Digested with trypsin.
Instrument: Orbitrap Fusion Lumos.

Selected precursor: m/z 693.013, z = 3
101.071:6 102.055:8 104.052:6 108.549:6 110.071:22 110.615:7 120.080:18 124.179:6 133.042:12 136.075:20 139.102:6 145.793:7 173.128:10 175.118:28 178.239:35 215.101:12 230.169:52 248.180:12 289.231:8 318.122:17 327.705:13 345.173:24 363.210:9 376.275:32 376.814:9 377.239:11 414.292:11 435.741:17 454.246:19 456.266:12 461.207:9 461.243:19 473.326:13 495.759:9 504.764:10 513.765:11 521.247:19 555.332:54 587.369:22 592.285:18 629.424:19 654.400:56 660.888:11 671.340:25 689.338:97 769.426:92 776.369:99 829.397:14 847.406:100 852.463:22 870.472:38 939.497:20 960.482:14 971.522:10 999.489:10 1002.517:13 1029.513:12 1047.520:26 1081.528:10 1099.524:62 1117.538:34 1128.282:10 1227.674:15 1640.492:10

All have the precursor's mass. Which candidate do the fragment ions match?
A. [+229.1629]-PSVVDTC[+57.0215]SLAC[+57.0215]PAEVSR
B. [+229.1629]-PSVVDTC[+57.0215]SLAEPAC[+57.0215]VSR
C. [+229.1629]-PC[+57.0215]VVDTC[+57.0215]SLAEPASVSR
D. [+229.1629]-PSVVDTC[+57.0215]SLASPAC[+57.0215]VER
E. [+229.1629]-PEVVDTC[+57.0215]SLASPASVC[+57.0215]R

E, i.e. [+229.1629]-PEVVDTC[+57.0215]SLASPASVC[+57.0215]R. Compare the matched b and y ions: 2 for A, 6 for B, 1 for C, 2 for D and 15 for E.

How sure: secure, 99%
Fragment assignments: y1 (175.12); y4 (521.25); y5 (592.29); y6 (689.34); y6++ (345.17); y7 (776.37); y8 (847.41); y9 (960.48); y10 (1047.52); b2 (456.27); b3 (555.33); b4 (654.40); b5 (769.43); b6 (870.47); b8 (1117.54); y2-NH3 (318.12); y8-H2O (829.40); y10-H2O (1029.51); b6-H2O (852.46); b8-H2O (1099.52); int VD (215.10); Imm-E (102.06); Imm-C(cam) (133.04); whole tag (230.17)